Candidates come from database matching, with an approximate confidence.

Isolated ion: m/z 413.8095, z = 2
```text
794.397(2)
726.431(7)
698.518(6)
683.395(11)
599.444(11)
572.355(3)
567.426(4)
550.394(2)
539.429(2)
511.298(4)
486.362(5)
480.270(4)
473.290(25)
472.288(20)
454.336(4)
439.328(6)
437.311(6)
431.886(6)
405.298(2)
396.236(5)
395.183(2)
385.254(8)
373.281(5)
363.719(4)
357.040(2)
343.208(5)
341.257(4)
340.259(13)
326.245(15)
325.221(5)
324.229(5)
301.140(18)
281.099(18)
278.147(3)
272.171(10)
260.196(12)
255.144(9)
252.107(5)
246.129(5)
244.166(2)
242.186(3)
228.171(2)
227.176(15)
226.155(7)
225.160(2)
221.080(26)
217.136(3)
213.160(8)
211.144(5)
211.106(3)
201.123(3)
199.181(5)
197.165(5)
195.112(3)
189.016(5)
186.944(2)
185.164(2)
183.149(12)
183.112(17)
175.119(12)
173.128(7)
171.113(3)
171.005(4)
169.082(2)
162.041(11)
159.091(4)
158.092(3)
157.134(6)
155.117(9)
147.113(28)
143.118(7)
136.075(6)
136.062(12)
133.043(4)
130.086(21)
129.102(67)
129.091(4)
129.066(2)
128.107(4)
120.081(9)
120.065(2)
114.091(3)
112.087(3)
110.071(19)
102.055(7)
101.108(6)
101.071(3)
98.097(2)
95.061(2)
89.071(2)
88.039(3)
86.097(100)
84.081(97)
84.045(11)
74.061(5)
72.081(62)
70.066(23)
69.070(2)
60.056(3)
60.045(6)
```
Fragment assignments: y1 = 147.113, y2 = 260.196, y3 = 373.281, y4 = 486.362, y5 = 599.444, y6 = 698.518, b2 = 228.171, b3 = 341.257, b4 = 454.336, b5 = 567.426, y1-H2O = 129.102, y1-NH3 = 130.086, y2-H2O = 242.186, b2-NH3 = 211.144, b3-NH3 = 324.229, b4-NH3 = 437.311, b5-NH3 = 550.394, a1 = 101.108, a5 = 539.429, parent-NH3²⁺ = 405.298, VIL internal = 326.245, ILL internal = 340.259, VILL internal = 439.328, immonium V = 72.081, immonium K-NH3 = 84.081, immonium L/I = 86.097
Proposed sequence: KVILLIK
Assignment confidence: high
Elemental formula: C41H79N9O8 | Monoisotopic mass: 825.6052 Da | Precursor error: -0.9 ppm | Share of listed intensity explained: 49% | Backbone bonds with an ion: 6 of 6 | Order not shown by the fragments: none

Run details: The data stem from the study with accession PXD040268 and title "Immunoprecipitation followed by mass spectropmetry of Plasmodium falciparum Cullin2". The sample under study is from Plasmodium falciparum 3D7. Saponin-isolated parasites lysed in NP-40 buffer, anti-HA immunoprecipitation with protein A/G beads, SDS elution, in-gel stacking, trypsin digestion; LC-MS/MS on Q Exactive HF with HCD fragmentation. Sample details: material: asexual blood-stage parasites (saponin-isolated); genotype: PfCullin-2-cDDHA knock-in (HA-tagged); treatment: bait PfCullin-2-HA; extract: anti-HA immunoprecipitate. Proteins were subjected to digestion with trypsin. MS/MS on Q Exactive HF, fragmentation by HCD.